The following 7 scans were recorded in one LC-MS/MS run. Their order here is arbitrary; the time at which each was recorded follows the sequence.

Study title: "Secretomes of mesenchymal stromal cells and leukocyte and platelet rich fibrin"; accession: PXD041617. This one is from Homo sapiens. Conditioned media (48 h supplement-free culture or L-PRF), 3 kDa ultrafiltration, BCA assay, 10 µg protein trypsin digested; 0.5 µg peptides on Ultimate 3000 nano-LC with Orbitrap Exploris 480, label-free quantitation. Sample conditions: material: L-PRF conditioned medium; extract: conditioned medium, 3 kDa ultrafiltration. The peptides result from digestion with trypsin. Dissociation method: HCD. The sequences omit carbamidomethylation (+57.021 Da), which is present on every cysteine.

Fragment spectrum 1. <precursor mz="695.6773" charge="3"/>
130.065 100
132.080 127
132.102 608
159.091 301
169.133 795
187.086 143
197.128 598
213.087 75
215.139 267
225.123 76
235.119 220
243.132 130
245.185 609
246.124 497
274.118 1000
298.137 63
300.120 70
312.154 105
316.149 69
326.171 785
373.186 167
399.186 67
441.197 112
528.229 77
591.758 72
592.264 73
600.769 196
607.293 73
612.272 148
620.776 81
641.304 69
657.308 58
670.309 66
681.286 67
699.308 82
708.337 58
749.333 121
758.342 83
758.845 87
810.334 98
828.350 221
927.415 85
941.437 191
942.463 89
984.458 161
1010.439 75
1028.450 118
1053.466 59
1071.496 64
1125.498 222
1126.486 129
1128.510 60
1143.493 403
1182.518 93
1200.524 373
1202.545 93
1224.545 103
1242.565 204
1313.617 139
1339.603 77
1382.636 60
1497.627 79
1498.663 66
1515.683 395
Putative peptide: SWVPHTFESELSDPVELL
ID confidence: 0.99
Peak labels:
132.102: y1
159.091: Imm-W
169.133: internal VP-CO
197.128: internal VP
213.087: internal DP
215.139: internal EL-CO
225.123: internal EL-H2O
235.119: internal PH
243.132: internal EL
245.185: y2
246.124: a2
274.118: b2
298.137: internal LSD-H2O
300.120: internal SDP
312.154: internal DPV
316.149: internal LSD
326.171: internal PVE
373.186: b3
399.186: internal SDPV
441.197: internal DPVE
591.758: b10-H2O++
592.264: b10-H2O++ isotope
600.769: b10++
607.293: b5
612.272: internal PHTFE
657.308: b11++
699.308: internal PHTFES
708.337: b6
749.333: b13-H2O++
758.342: b13++
758.845: b13++ isotope
984.458: b8
1053.466: b9-H2O
1071.496: b9
1182.518: b10-H2O
1200.524: b10
1313.617: b11
1382.636: b12-H2O
1515.683: b13
Elution time: 150.9 minutes

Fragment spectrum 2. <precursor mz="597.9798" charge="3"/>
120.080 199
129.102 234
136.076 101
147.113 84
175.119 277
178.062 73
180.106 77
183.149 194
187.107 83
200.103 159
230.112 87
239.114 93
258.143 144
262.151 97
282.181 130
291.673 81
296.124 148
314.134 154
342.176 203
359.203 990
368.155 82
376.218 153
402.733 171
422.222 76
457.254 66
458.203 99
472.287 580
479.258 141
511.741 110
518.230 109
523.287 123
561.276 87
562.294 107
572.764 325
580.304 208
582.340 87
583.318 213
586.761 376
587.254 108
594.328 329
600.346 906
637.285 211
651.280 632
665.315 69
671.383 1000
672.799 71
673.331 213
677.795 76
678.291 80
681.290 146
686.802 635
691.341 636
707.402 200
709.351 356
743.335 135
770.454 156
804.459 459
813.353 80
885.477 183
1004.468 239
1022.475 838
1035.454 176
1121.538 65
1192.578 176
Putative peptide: ELVHTEPTDVAQLPSR
ID confidence: 0.99
Peak labels:
175.119: y1
180.106: y3++
200.103: internal AQ
239.114: internal HT
262.151: y2
291.673: y5-H2O++
296.124: internal PTD-H2O
314.134: internal PTD
342.176: y3-NH3
359.203: y3
368.155: internal HTE
472.287: y4
479.258: b4
511.741: b9++
561.276: b10++
562.294: b5-H2O
580.304: b5
582.340: y5-H2O
583.318: y5-NH3
600.346: y5
671.383: y6
691.341: b6-H2O
709.351: b6
770.454: y7
885.477: y8
1004.468: b9-H2O
1022.475: b9
1121.538: b10
1192.578: b11
Elution time: 53.9 minutes

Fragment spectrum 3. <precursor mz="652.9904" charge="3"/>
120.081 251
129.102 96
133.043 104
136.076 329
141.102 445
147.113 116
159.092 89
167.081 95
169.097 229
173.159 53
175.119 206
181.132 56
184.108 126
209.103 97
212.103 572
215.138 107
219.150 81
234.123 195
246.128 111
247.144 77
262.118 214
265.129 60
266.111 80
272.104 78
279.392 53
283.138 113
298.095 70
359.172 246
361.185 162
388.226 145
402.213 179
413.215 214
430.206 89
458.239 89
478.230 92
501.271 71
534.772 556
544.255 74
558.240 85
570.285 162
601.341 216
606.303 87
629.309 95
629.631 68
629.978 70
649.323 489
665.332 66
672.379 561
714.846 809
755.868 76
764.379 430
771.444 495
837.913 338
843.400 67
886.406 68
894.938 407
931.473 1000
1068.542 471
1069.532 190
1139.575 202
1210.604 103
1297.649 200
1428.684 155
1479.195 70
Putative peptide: APNFVMSAAHCVANVNVR
ID confidence: 0.99
Peak labels:
120.081: Imm-F
133.043: Imm-C(cam)
141.102: a2
169.097: b2
175.119: y1
184.108: internal PN-CO
209.103: internal AH
212.103: internal PN
219.150: internal FV-CO
234.123: internal NF-CO
247.144: internal FV
262.118: internal NF
265.129: b3-H2O
266.111: b3-NH3
283.138: b3
298.095: internal HC
359.172: internal PNF
361.185: internal NFV
388.226: y3
402.213: a4
430.206: b4
458.239: internal PNFV
534.772: y9++
570.285: y10++
601.341: y5
629.309: y17+++
649.323: y12++
672.379: y6
714.846: y13++
755.868: y14-NH3++
764.379: y14++
771.444: y7
837.913: y15++
886.406: y16-NH3++
894.938: y16++
931.473: y8
1068.542: y9
1139.575: y10
1210.604: y11
1297.649: y12
1428.684: y13
Elution time: 79.2 minutes

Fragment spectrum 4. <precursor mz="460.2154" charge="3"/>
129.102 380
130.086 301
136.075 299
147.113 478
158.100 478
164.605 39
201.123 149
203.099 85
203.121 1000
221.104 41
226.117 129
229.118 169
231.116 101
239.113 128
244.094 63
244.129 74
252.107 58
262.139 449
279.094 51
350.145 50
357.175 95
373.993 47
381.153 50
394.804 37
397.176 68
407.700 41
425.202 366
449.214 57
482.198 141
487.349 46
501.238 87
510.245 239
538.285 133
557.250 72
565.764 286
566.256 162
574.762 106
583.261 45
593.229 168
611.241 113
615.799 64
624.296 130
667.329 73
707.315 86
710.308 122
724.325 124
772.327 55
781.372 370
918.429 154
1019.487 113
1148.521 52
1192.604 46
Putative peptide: MVETHNEIYDK
ID confidence: 0.99
Peak labels:
129.102: y1-H2O
130.086: y1-NH3
136.075: Imm-Y
147.113: y1
201.123: internal VE-CO
203.121: a2
221.104: internal TH-H2O
229.118: internal VE
231.116: b2
239.113: internal TH
244.094: internal NE
244.129: y2-H2O
252.107: internal HN
262.139: y2
279.094: internal YD
357.175: internal NEI
381.153: internal HNE
425.202: y3
482.198: internal ETHN
501.238: y8-H2O++
510.245: y8++
538.285: y4
565.764: y9-H2O++
566.256: y9-NH3++
574.762: y9++
624.296: y10++
667.329: y5
781.372: y6
918.429: y7
1019.487: y8
1148.521: y9
Elution time: 25.2 minutes

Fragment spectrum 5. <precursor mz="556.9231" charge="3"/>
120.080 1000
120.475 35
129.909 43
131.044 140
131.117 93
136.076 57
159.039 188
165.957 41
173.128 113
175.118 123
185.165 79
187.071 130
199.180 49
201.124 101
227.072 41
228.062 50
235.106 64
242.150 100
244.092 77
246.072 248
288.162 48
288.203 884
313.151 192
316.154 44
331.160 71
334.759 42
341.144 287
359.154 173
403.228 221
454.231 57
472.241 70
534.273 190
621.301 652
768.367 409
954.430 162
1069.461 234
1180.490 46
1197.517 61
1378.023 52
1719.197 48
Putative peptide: [+43.0058]-DSLLQDGEFSMDLR
ID confidence: 0.85
Other contenders: anything else (prob. 0.15)
Peak labels:
120.080: Imm-F
131.044: a1
159.039: b1
173.128: internal SL-CO
175.118: y1
187.071: internal GE
201.124: internal SL
228.062: b2-H2O
235.106: internal FS
242.150: internal LQ
244.092: internal QD
246.072: b2
288.203: y2
331.160: a3
341.144: b3-H2O
359.154: b3
403.228: y3
454.231: b4-H2O
472.241: b4
534.273: y4
621.301: y5
768.367: y6
954.430: y8
1069.461: y9
1180.490: y10-NH3
1197.517: y10
Elution time: 148.7 minutes

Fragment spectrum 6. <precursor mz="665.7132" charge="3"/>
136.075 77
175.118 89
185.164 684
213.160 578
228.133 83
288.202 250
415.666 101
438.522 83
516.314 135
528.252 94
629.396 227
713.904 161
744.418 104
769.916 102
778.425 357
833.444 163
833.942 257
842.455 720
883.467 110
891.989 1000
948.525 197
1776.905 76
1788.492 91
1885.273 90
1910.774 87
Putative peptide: VLVQENRPTLTDIVELR
ID confidence: 0.99
Peak labels:
175.118: y1
185.164: a2
213.160: b2
228.133: internal VQ
288.202: y2
516.314: y4
528.252: internal QENR
629.396: y5
713.904: y12++
744.418: y6
769.916: y13-NH3++
778.425: y13++
833.444: y14-H2O++
833.942: y14-NH3++
842.455: y14++
883.467: y15-NH3++
891.989: y15++
948.525: y16++
Elution time: 93.8 minutes

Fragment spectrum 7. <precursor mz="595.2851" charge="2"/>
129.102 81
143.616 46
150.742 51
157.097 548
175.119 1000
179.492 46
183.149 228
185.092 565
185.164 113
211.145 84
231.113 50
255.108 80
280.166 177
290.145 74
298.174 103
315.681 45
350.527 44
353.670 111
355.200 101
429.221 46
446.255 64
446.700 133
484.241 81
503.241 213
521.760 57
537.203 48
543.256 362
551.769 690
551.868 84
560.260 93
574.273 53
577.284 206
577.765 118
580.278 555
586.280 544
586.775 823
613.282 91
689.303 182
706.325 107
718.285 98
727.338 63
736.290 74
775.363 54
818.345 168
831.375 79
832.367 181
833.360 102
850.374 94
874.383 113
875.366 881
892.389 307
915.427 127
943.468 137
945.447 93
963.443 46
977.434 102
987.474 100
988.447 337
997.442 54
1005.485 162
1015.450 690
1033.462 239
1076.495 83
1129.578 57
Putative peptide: SPLGEEMRDR
ID confidence: 0.99
Peak labels:
157.097: a2
175.119: y1
183.149: internal PL-CO
185.092: b2
211.145: internal PL
280.166: b3-H2O
290.145: y2
298.174: b3
353.670: y5++
355.200: b4
429.221: y3-NH3
446.255: y3
446.700: y7++
484.241: b5
503.241: y8++
543.256: y9-NH3++
551.769: y9++
560.260: y4-NH3
577.284: y4
586.280: precursor-H2O++
586.775: precursor-NH3++
613.282: b6
689.303: y5-NH3
706.325: y5
818.345: y6-NH3
874.383: y7-H2O
875.366: y7-NH3
892.389: y7
987.474: y8-H2O
988.447: y8-NH3
997.442: b9-H2O
1005.485: y8
1015.450: b9
Elution time: 26.2 minutes